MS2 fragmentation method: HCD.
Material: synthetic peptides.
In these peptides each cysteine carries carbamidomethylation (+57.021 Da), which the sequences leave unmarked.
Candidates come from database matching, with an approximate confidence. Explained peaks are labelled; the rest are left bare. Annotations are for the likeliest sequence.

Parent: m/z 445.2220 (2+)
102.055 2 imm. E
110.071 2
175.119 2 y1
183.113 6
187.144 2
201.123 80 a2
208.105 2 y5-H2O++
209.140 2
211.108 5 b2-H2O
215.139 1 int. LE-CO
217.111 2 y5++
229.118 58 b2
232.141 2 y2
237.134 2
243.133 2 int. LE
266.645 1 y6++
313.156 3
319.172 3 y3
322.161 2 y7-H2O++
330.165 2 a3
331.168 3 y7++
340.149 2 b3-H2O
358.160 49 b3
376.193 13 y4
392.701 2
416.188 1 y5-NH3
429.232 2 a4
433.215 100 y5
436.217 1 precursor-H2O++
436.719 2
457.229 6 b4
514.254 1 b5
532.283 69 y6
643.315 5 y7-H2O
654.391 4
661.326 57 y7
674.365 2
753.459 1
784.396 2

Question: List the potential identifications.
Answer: DLEVGGSGR
Confidence in the match: 0.99

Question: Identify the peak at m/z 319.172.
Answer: The signal at m/z 319.172 is annotated y3: the last 3 residues (SGR), charge 1+.

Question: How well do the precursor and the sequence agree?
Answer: From the calculated m/z, 445.2223, an error of -0.7 ppm follows.

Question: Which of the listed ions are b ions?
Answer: b2, b3, b4 and b5.

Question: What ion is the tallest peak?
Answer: The peak at m/z 433.215 is the ion y5, which here means the last 5 residues (GGSGR), charge 1+.